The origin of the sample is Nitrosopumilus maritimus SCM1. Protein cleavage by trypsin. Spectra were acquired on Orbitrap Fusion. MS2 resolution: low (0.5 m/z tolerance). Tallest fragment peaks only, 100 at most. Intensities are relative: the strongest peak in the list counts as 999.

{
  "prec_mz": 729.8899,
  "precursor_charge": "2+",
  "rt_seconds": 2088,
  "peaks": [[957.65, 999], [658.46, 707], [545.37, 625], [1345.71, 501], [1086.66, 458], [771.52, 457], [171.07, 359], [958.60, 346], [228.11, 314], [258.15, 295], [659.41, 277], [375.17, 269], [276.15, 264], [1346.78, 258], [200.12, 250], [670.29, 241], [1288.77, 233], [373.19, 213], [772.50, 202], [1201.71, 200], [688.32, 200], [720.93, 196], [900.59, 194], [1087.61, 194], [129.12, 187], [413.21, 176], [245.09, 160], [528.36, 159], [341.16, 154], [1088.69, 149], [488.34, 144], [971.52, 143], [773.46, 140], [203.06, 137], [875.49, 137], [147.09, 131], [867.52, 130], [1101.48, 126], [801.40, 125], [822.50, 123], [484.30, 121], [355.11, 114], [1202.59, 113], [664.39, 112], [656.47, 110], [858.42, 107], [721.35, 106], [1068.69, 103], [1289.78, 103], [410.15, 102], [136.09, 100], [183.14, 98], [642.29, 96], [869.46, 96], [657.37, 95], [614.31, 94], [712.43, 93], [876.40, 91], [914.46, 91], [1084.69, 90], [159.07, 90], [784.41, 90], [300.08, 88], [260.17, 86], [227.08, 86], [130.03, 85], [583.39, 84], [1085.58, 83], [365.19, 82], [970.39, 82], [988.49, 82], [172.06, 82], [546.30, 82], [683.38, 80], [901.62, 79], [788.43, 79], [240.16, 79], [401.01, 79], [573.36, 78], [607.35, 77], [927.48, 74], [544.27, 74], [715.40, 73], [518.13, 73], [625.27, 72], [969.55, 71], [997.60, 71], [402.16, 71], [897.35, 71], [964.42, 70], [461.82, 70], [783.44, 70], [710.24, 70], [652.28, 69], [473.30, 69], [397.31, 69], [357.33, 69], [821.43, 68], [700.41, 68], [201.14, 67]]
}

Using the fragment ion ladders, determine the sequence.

Precursor at m/z 729.8899 and 2+, hence neutral mass 1457.765 Da.

Series: y; read from: C-terminus; start: water plus a proton (19.018):
y1 147.09: +128.07 = K/Q
y2 276.15: +129.06 = E
y3 375.17: +99.02 = V
y4 488.34: +113.17 = L/I
y5 545.37: +57.03 = G
y6 658.46: +113.09 = L/I
y7 771.52: +113.06 = L/I
y8 900.59: +129.07 = E
y9 957.65: +57.06 = G
y10 1086.66: +129.01 = E
y11 1201.71: +115.05 = D
y12 1288.77: +87.06 = S
y13 1345.71: +56.94 = G
MH+ exceeds the last y ion by 113.06, corresponding to L/I

b series from the N-terminal end, starting value H+ (1.007):
b2 171.07: +170.06 = a gap consistent with A + V, or G + L/I
b3 258.15: +87.08 = S
b4 373.19: +115.04 = D
b? 688.32: +315.13 = a gap consistent with E + W
b? 801.40: +113.08 = L/I
b? 914.46: +113.06 = L/I
b? 971.52: +57.06 = G
b? 1084.69: +113.17 = L/I
Delta mass, final b ion to full peptide (MH+ minus water): 356.07 = an open gap

The assignment is IGSDEGEILGLVEK, and calculation gives its mass as 1457.761 Da. Telling L from I or K from Q takes more than these masses.

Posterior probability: 0.99
Explained peaks: 129.12 -> y1-H2O, 147.09 -> y1, 171.07 -> b2, 240.16 -> b3-H2O, 258.15 -> b3, 276.15 -> y2, 355.11 -> b4-H2O, 357.33 -> y3-H2O, 373.19 -> b4, 375.17 -> y3, 484.30 -> b5-H2O, 488.34 -> y4, 528.36 -> y5-NH3, 545.37 -> y5, 546.30 -> y5 M+1, 658.46 -> y6, 659.41 -> y6 M+1, 670.29 -> b7-H2O, 688.32 -> b7, 720.93 -> precursor-H2O++, 771.52 -> y7, 772.50 -> y7 M+1, 783.44 -> b8-H2O, 801.40 -> b8, 900.59 -> y8, 901.62 -> y8 M+1, 914.46 -> b9, 957.65 -> y9, 958.60 -> y9 M+1, 971.52 -> b10, 1084.69 -> b11, 1086.66 -> y10, 1087.61 -> y10 M+1, 1201.71 -> y11, 1202.59 -> y11 M+1, 1288.77 -> y12, 1289.78 -> y12 M+1, 1345.71 -> y13, 1346.78 -> y13 M+1